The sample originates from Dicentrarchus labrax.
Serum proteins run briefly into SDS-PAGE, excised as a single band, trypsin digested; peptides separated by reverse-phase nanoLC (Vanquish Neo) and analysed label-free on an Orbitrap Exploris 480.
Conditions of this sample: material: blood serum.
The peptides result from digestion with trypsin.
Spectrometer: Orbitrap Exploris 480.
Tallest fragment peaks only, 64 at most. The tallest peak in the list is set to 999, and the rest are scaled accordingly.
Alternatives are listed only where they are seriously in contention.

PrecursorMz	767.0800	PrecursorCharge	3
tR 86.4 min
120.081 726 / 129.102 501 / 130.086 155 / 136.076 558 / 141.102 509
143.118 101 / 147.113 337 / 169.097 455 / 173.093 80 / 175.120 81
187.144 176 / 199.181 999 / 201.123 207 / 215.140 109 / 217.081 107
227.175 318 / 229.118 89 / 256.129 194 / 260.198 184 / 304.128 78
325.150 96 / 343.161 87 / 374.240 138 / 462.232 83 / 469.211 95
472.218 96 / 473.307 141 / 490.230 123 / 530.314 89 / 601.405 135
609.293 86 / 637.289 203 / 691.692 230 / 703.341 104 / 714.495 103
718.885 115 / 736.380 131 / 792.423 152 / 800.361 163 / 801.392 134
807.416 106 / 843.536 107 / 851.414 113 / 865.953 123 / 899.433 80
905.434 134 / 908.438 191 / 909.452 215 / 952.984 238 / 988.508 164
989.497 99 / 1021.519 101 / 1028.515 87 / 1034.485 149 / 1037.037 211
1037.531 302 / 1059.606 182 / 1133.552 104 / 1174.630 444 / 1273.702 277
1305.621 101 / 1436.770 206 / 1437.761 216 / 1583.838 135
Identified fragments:
| m/z | ion |
|---|---|
| 147.113 | y1 |
| 260.198 | y2 |
| 374.240 | y3 |
| 473.307 | y4 |
| 601.405 | y5 |
| 714.495 | y6 |
| 843.536 | y7 |
| 1059.606 | y9 |
| 530.314 | y9++ |
| 1174.630 | y10 |
| 1273.702 | y11 |
| 1436.770 | y12 |
| 718.885 | y12++ |
| 1583.838 | y13 |
| 792.423 | y13++ |
| 865.953 | y14++ |
| 952.984 | y16++ |
| 988.508 | y17++ |
| 1037.037 | y18++ |
| 691.692 | y18+++ |
| 227.175 | b2 |
| 129.102 | y1-H2O |
| 130.086 | y1-NH3 |
| 1028.515 | y18-NH3++ |
| 199.181 | a2 |
| 141.102 | int(PA-CO) |
| 169.097 | int(PA) |
| 217.081 | int(SE) |
| 256.129 | int(PAS) |
| 343.161 | int(PASS) |
| 469.211 | int(SSFF) |
| 490.230 | int(PASSF) |
| 120.081 | Imm-F |
| 136.076 | Imm-Y |
| 1037.531 | y18++ 13C |
| 1437.761 | y12 13C |
Likeliest peptide: LIPASSFFYVDSEELKVNIK
Estimated confidence: almost certain, 99%
Molecular formula: C108H167N23O32
Mass error: +1.5 ppm
Intensity explained: 73%
Bond coverage: 16 of 19
Species: Dicentrarchus labrax
Precursor neutral mass: 2298.218 Da
Residues the ladder does not order: S12-E13